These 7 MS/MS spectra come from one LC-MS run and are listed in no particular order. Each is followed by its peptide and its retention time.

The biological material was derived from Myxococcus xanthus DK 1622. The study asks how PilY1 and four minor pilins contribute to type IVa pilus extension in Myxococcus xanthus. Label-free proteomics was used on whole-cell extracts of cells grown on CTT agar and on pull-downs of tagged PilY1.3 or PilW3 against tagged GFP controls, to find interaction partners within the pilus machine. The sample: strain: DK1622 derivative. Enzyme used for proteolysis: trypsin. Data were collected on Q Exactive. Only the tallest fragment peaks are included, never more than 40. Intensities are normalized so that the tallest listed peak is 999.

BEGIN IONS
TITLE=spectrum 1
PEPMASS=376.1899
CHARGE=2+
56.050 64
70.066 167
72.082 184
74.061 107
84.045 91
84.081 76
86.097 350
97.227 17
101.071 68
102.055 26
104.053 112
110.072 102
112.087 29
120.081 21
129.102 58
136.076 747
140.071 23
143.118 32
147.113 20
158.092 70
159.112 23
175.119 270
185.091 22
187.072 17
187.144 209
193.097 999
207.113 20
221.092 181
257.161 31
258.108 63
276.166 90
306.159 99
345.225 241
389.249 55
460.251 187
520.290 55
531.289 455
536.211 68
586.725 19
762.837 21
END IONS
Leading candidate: GYADAVR
ID confidence: very high, 98%
Fragment annotation: 72.082 immonium V, 112.087 immonium R-NH3, 136.076 immonium Y, 158.092 y1-NH3, 175.119 y1, 187.072 int AD, 193.097 a2, 221.092 b2, 257.161 y2-NH3, 258.108 int ADA, 345.225 y3, 460.251 y4, 531.289 y5
RT: 10.0 min

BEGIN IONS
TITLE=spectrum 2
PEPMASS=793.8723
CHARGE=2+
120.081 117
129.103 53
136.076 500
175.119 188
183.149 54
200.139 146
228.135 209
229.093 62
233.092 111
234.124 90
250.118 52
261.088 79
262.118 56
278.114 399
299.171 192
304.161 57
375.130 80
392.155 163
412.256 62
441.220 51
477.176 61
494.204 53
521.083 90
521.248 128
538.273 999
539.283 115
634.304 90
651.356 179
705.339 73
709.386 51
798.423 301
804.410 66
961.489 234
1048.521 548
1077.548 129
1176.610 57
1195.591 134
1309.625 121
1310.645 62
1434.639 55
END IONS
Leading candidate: YNNFSYFIPHER
ID confidence: very high, 99%
Fragment annotation: 120.081 immonium F, 136.076 immonium Y, 175.119 y1, 229.093 int NN, 234.124 int NF-CO, 250.118 a2, 261.088 b2-NH3, 262.118 int NF, 278.114 b2, 304.161 y2, 375.130 b3-NH3, 392.155 b3, 441.220 y3, 521.248 y4-NH3, 538.273 y4, 651.356 y5, 798.423 y6, 961.489 y7, 1048.521 y8, 1195.591 y9, 1309.625 y10
RT: 40.5 min

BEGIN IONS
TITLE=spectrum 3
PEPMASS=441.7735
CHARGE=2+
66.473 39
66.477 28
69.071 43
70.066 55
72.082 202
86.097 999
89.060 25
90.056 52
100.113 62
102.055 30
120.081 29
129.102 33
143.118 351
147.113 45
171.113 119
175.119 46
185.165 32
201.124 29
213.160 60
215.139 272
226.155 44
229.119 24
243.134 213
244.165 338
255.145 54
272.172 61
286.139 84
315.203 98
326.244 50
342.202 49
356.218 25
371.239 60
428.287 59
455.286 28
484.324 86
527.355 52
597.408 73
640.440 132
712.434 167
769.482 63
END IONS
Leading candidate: AVDLLVPR
ID confidence: very high, 99%
Fragment annotation: 70.066 immonium P, 72.082 immonium V, 86.097 immonium L/I, 143.118 a2, 171.113 b2, 175.119 y1, 185.165 int LV-CO, 201.124 int DL-CO, 213.160 int LV, 229.119 int DL, 255.145 y2-NH3, 272.172 y2, 286.139 b3, 326.244 int LLV, 342.202 int DLL, 371.239 y3, 484.324 y4, 597.408 y5, 712.434 y6
Probably mixed in: IEIVLAPK (2+), giving 147.113 y1, 243.134 b2, 244.165 y2, 315.203 y3, 356.218 b3, 428.287 y4, 455.286 b4, 527.355 y5, 640.440 y6, 769.482 y7
RT: 36.7 min

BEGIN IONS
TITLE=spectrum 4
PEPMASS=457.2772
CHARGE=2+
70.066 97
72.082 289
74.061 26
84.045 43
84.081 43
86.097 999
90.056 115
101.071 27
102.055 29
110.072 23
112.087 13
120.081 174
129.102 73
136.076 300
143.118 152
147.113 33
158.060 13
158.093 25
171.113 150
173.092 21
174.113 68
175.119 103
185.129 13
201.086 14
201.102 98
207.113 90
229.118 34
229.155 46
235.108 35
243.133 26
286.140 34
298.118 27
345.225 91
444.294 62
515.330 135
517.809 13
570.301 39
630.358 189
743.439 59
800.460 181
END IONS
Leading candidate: LGLDAVGLR
ID confidence: very high, 99%
Fragment annotation: 72.082 immonium V, 86.097 immonium L/I, 112.087 immonium R-NH3, 143.118 a2, 158.093 y1-NH3, 171.113 b2, 175.119 y1, 229.118 int LD, 286.140 int GLD, 345.225 y3, 444.294 y4, 515.330 y5, 630.358 y6, 743.439 y7, 800.460 y8
RT: 39.2 min

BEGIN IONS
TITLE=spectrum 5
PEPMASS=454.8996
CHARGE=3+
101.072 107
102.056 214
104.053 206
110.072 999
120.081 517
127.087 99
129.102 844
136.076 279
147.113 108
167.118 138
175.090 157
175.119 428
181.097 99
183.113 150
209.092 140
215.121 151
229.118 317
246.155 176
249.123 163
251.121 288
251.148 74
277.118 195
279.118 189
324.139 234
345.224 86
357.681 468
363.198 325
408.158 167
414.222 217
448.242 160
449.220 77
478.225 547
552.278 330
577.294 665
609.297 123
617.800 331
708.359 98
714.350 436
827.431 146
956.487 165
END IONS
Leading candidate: KMFELHVDSTR
ID confidence: very high, 99%
Fragment annotation: 102.056 immonium E, 104.053 immonium M, 110.072 immonium H, 120.081 immonium F, 175.119 y1, 249.123 int FE-CO, 251.121 int MF-CO, 251.148 int LH, 277.118 int FE, 279.118 int MF, 357.681 y6++, 363.198 y3, 408.158 int MFE, 414.222 y7++, 449.220 prec-NH3+++, 478.225 y4, 552.278 y9++, 577.294 y5, 617.800 y10++, 714.350 y6, 827.431 y7, 956.487 y8
RT: 23.6 min

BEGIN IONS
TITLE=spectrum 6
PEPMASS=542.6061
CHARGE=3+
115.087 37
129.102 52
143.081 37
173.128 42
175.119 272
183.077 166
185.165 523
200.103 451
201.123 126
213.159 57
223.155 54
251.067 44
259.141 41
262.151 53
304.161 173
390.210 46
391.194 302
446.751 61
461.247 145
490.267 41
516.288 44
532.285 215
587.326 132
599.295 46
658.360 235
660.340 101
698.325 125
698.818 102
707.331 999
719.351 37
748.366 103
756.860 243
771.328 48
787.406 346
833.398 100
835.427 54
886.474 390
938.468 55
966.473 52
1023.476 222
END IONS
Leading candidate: IVSERSYMQAANTR
ID confidence: very high, 99%
Fragment annotation: 115.087 int AA-CO, 143.081 int AA, 175.119 y1, 185.165 a2, 200.103 int QA, 213.159 b2, 259.141 y2-NH3, 390.210 y3, 461.247 y4, 532.285 y5, 599.295 y10++, 660.340 y6, 698.325 y12-H2O++, 698.818 y12-NH3++, 707.331 y12++, 756.860 y13++, 835.427 b7, 966.473 b8, 1023.476 y9-H2O
RT: 7.5 min

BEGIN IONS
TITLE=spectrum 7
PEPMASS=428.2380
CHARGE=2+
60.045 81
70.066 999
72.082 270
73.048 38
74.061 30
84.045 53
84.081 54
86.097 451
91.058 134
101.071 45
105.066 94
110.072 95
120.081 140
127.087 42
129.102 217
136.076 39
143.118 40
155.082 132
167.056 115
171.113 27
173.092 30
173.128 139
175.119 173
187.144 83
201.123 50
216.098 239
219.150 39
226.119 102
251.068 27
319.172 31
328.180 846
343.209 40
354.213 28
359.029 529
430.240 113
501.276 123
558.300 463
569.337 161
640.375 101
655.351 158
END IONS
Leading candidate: LSPGASPAR
ID confidence: very high, 99%
Fragment annotation: 60.045 immonium S, 70.066 immonium P, 86.097 immonium L/I, 127.087 int PG-CO, 155.082 int PG, 173.128 a2, 175.119 y1, 201.123 b2, 216.098 int GAS, 226.119 int PGA, 319.172 y7-H2O++, 328.180 y7++, 343.209 y3, 430.240 y4, 501.276 y5, 558.300 y6, 655.351 y7
RT: 7.5 min